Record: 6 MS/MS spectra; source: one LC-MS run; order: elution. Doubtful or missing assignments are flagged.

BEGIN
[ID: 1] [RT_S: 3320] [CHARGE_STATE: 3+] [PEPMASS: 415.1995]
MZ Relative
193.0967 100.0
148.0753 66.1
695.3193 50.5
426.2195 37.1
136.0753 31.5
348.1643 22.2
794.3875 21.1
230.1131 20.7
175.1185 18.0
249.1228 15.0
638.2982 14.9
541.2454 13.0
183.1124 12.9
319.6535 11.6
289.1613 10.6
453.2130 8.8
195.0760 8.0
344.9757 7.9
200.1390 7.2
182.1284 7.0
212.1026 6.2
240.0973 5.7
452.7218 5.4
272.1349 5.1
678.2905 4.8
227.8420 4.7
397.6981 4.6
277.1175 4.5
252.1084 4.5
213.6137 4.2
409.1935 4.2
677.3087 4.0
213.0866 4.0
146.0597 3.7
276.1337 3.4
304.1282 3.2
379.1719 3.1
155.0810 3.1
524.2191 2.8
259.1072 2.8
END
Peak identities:
ion	m/z
y1 +R	175.1185
y6	678.2905
b5	794.3875
precursor-H2O+++	409.1935
Top candidate: (+304.21)-TC(+57.02)NGGQM(+15.99)R (confidence 30%)
Precursor neutral mass: 1242.577 Da

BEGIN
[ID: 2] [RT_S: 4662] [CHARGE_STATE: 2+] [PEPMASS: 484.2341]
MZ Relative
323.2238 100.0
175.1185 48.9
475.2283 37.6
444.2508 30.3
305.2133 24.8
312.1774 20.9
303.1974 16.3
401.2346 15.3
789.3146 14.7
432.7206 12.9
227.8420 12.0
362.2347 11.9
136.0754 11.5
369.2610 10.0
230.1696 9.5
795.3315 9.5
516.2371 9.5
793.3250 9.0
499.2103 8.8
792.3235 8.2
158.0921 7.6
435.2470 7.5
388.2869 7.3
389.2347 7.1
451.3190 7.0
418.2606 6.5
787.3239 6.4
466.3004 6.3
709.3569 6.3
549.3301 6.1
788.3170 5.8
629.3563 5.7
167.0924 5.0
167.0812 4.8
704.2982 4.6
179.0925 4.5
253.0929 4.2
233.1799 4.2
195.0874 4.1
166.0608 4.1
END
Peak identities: none made
Top candidate: unassigned
Precursor neutral mass: 966.454 Da

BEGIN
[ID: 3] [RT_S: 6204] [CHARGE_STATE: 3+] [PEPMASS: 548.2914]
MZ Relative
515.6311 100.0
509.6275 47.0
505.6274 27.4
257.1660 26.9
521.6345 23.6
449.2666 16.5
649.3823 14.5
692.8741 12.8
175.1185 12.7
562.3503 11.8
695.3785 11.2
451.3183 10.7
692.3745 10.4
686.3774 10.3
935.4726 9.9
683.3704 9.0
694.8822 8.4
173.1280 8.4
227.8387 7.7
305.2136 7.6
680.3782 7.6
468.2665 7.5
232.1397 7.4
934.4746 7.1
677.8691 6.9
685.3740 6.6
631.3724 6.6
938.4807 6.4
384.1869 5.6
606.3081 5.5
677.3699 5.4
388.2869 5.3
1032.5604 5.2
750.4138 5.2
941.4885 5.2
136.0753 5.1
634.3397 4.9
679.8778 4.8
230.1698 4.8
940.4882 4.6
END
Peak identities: none made
Top candidate: no confident match
Precursor neutral mass: 1641.852 Da

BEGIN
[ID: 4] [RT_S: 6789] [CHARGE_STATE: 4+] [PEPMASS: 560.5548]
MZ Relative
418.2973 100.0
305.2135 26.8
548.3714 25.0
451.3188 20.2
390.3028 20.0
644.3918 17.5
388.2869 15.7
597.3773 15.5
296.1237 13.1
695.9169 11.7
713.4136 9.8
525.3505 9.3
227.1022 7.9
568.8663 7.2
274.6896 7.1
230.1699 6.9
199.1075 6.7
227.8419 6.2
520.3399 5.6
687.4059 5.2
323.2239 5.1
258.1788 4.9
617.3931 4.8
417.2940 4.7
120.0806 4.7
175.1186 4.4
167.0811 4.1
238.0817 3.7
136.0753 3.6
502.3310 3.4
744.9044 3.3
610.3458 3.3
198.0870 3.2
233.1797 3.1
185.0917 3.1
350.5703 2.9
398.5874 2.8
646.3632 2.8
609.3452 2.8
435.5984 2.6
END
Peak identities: none made
Top candidate: not identified
Precursor neutral mass: 2238.190 Da

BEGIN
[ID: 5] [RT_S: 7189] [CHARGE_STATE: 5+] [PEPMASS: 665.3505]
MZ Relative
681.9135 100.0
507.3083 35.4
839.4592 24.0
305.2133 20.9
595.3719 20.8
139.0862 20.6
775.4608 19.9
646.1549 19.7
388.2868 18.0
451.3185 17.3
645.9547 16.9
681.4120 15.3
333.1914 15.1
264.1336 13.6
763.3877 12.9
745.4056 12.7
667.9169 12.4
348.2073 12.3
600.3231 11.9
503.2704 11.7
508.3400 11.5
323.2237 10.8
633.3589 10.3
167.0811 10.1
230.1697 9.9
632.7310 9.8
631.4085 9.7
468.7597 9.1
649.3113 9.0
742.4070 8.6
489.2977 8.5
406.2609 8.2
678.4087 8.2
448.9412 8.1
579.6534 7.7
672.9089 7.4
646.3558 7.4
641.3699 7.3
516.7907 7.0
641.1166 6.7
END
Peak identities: none made
Top candidate: no peptide assigned
Precursor neutral mass: 3321.716 Da

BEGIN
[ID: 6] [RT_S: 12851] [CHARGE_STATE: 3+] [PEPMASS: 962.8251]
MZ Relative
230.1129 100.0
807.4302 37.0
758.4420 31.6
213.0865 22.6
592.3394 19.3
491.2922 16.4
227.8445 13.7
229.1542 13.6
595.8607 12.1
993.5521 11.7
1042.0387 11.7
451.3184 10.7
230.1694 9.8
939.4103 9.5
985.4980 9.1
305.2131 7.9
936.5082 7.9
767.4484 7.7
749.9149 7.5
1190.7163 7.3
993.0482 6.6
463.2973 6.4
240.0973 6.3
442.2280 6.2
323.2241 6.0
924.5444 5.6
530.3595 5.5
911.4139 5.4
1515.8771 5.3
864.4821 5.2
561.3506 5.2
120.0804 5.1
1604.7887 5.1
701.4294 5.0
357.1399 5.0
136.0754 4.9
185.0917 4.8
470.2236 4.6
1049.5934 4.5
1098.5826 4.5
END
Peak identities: none made
Top candidate: no reliable match
Precursor neutral mass: 2885.453 Da

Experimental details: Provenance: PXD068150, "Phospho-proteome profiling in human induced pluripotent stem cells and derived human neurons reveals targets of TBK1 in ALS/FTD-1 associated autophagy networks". Species of origin: Homo sapiens. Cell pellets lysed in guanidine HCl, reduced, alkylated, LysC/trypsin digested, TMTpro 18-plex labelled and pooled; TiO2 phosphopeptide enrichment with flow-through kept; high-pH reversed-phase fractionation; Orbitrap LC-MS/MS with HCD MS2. The sample: method: TMTpro 18-plex, Orbitrap HCD MS2. Proteolytic enzyme: trypsin. Fragmentation mode: HCD.